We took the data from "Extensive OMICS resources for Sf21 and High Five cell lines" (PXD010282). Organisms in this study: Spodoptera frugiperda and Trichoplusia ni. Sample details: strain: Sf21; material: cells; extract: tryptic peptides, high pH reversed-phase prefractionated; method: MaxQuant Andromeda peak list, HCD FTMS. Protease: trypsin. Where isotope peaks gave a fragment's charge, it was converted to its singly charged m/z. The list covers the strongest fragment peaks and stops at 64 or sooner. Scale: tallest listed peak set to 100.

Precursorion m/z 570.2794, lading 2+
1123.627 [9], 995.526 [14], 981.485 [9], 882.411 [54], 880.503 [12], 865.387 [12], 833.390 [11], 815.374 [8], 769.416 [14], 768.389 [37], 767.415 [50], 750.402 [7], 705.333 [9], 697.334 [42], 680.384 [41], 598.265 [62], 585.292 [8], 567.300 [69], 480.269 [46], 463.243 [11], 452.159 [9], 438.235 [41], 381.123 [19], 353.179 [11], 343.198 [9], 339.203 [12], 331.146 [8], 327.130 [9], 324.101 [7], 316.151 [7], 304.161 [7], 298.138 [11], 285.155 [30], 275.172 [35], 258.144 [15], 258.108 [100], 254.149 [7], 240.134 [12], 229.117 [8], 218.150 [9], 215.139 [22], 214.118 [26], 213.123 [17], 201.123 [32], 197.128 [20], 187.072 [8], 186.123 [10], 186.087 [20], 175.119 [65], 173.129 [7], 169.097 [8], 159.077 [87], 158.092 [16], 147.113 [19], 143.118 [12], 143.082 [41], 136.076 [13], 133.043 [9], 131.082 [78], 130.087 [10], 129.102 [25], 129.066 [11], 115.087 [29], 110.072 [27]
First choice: SAVNAVC[Carbamidomethyl]YGAK
Probability correct: 0.99
Formula: C48H78N14O16S; Calculated monoisotopic mass: 1138.5441 Da; Intensity explained: 42%; Cleavages seen: 8 of 10; Neutral mass: 1138.544 Da
Assignments: {"b2": 159.077, "a2": 131.082, "y5": 598.265, "y8": 882.411, "y6": 697.334, "y4": 438.235, "y3": 275.172, "y2-NH3": 201.123, "int(AVN)": 285.155, "y1-H2O": 129.102, "int(C[Carbamidomethyl]YG)": 381.123, "y1": 147.113, "b3": 258.144, "immonium Y": 136.076, "b3-H2O": 240.134, "b8": 865.387, "y1-NH3": 130.087, "int(C[Carbamidomethyl]YGA)": 452.159, "y9": 981.485, "immonium C(cam)": 133.043, "y2": 218.150, "int(AVC[Carbamidomethyl])": 331.146}